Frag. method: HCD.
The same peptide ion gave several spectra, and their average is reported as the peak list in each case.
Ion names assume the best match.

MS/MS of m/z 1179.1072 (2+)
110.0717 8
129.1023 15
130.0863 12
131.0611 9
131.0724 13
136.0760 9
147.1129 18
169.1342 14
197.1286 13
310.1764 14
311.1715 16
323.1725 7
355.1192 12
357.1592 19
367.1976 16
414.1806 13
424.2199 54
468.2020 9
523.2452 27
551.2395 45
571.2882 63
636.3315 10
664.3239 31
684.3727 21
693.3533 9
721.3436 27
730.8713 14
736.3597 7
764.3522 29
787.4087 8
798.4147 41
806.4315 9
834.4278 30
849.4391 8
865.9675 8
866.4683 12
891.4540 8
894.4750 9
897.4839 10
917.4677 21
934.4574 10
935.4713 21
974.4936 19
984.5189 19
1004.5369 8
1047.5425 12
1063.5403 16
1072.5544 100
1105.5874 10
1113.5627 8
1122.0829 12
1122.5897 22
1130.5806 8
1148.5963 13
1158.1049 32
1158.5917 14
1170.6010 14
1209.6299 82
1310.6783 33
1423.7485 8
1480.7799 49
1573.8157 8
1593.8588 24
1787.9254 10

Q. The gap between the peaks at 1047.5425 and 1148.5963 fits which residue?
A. The gap comes to 101.0538. The residue that fits is threonine (T), residue mass 101.0477.

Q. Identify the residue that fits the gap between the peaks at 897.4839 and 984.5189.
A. It works out to 87.0350, which fits serine (S) (residue mass 87.0320).

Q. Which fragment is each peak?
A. immonium H 110.0717; y1-H2O 129.1023; y1-NH3 130.0863; immonium Y 136.0760; y1 147.1129; int. VP-CO 169.1342; int. VP 197.1286; y2 310.1764; b3 311.1715; int. C(cam)GH 355.1192; int. PVC(cam) 357.1592; y3 367.1976; int. PVC(cam)G 414.1806; y4 424.2199; int. C(cam)GHL 468.2020; int. PVC(cam)GH 551.2395; y5 571.2882; int. PVC(cam)GHL 664.3239; y6 684.3727; b14++ 730.8713; a7 736.3597; b7 764.3522; y7 798.4147; y16++ 865.9675; y16++ M+1 866.4683; y17++ 894.4750; y8 897.4839; b9 934.4574; y18++ 974.4936; y9 984.5189; b10 1047.5425; y20-H2O++ 1063.5403; y20++ 1072.5544; y21++ 1122.0829; y21++ M+1 1122.5897; b11-H2O 1130.5806; b11 1148.5963; precursor-NH3++ 1170.6010; y11 1209.6299; y12 1310.6783; y13 1423.7485; y14 1480.7799; y15 1593.8588

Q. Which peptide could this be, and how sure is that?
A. (carb)-AVPVC(cam)GHLGLTPQSVNIFGGYK, probability 99%